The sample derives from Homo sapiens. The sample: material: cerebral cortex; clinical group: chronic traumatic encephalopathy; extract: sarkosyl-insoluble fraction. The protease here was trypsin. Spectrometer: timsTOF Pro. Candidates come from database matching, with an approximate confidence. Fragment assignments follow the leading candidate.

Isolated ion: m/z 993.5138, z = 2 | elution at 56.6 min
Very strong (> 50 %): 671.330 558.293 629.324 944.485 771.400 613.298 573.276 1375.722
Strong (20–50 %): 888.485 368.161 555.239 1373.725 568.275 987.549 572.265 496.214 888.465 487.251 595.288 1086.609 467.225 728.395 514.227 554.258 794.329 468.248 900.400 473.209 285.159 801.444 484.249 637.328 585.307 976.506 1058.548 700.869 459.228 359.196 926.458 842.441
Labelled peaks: 801.44 -> y8; 888.49 -> y9 +S; 987.55 -> y10 +V; 1086.61 -> y11 +V; 1373.73 -> y14 +SEA; 514.23 -> b5; 613.30 -> b6 +V; 900.40 -> b9 +SEA; 728.40 -> y15-NH3^2+; 496.21 -> b5-H2O; 595.29 -> b6-H2O
First choice: EQANAVSEAVVSSVNTVAT(-18.01)K
Probability: 10%
Other possibilities: EQANAVSEAVVSSVNT(-18.01)VATK, probability 10%; EQANAVSEAVVSS(-18.01)VNTVATK, probability 5%
Too few site-determining ions to place the modification firmly.
Measured neutral mass: 1985.013 Da